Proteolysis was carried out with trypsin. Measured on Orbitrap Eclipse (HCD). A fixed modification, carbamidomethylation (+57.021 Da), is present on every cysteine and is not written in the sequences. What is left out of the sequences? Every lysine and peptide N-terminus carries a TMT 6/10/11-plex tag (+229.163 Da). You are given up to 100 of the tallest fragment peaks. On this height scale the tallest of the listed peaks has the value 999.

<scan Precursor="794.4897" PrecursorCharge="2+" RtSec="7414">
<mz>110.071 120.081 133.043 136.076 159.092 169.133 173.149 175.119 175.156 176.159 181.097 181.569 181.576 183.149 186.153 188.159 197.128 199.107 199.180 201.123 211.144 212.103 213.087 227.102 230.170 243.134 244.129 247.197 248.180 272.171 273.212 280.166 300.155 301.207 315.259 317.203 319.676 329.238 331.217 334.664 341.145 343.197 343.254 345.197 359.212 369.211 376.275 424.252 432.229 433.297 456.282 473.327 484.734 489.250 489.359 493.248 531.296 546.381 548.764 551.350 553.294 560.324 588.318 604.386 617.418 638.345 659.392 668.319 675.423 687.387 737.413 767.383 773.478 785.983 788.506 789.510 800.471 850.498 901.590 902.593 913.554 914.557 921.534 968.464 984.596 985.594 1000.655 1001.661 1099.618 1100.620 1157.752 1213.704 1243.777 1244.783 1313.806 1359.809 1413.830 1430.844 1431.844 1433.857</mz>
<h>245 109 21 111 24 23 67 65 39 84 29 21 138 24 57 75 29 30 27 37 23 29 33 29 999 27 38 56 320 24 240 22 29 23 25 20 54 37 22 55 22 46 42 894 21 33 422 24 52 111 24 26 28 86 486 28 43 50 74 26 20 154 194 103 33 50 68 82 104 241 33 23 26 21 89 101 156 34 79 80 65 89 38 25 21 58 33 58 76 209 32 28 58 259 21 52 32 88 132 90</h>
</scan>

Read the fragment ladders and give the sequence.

For precursor m/z 794.4897 and charge 2+: neutral mass 1586.965 Da.

y-ion ladder, read starting at the C-terminus, from H2O plus a proton (19.018):
y1 376.275: +357.257 = K(+229.16)
y2 489.359: +113.084 = L/I
y3 604.386: +115.027 = D
y4 675.423: +71.037 = A
y5 788.506: +113.083 = L/I
y6 901.590: +113.084 = L/I
y7 1000.655: +99.065 = V
y(n) 1243.777: +243.122 = a gap consistent with R + S
Subtract the last y ion from the whole peptide (MH+): 344.20 = maybe D, after taking off the terminal +229.16

b-ion ladder, read starting at the N-terminus, from a single proton (1.007):
b1 345.197: +344.190 = maybe D, after taking off the terminal +229.16
b2 432.229: +87.032 = S
b3 489.250: +57.021 = G
b4 588.318: +99.068 = V
b5 687.387: +99.069 = V
b6 800.471: +113.084 = L/I
b7 913.554: +113.083 = L/I
b8 984.596: +71.042 = A
b9 1099.618: +115.022 = D
Last b ion to whole peptide (MH+, less water): 470.34 = a gap consistent with K(+229.16) + L/I

The steps fix {344.190}SGVVLLADLK, where a mass stands for residues that they leave open. Leu and Ile weigh the same, so both are written L.

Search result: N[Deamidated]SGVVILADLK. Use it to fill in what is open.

344.190 = [TMT6plex]-N[Deamidated] (calculated 344.190)
Calculated mass 1586.965 Da; observed 1586.965 Da.

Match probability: 0.99
Identified fragments:
- 230.170: cleaved tag
- 345.197: b1
- 489.359: y2
- 376.275: y1
- 687.387: b5
- 588.318: b4
- 800.471: b6
- 560.324: a4
- 675.423: y4
- 604.386: y3
- 788.506: y5
- 489.250: b3
- 902.593: y6 13C
- 901.590: y6
- 1099.618: b9
- 659.392: a5
- 913.554: b7
- 1243.777: y10
- 432.229: b2
- 343.197: internal SGVV
- 244.129: internal SGV
- 1000.655: y7
- 300.155: internal LAD
- 984.596: b8
- 785.983: p-NH3++
- 317.203: a1